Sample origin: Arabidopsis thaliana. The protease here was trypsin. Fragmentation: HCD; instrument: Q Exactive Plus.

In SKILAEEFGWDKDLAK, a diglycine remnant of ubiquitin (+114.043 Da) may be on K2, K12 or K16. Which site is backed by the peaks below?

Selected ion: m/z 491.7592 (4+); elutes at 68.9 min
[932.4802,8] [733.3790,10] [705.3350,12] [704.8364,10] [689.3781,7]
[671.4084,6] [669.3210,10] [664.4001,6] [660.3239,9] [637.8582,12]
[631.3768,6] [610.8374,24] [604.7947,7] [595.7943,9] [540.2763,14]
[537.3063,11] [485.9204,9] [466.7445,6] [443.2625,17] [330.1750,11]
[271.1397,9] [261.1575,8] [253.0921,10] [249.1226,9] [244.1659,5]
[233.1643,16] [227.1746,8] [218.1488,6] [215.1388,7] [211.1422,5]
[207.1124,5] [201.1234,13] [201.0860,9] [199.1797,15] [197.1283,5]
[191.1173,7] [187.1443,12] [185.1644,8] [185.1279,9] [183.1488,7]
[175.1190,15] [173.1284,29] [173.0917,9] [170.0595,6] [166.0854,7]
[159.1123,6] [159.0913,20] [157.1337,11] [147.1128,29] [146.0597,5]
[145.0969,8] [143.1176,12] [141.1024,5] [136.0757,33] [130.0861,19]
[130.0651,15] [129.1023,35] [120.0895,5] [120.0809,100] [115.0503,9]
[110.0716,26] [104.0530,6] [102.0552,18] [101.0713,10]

It is on K2, making the peptide SK[+114.0429]ILAEEFGWDKDLAK. Looking at b2 at 330.1750, b3 at 443.2625 and y9^2 at 540.2763, the match is with K2, not with K12. Checked against y1 at 147.1128, b3 at 443.2625 and y9^2 at 540.2763: K2 fits, no fit for K16.

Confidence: 0.99
Interpreted peaks: 120.0809 imm(F) | 129.1023 y1-H2O | 147.1128 y1 | 159.0913 imm(W) | 130.0861 y1-NH3 | 102.0552 imm(E) | 443.2625 b3 | 540.2763 y9^2 | 201.1234 y2-NH3 | 705.3350 y12^2+i | 330.1750 b2 | 704.8364 y12^2 | 669.3210 y11^2 | 595.7943 y10-H2O^2 | 932.4802 y8 | 689.3781 y6 | 604.7947 y10^2 | 466.7445 y8^2 | 218.1488 y2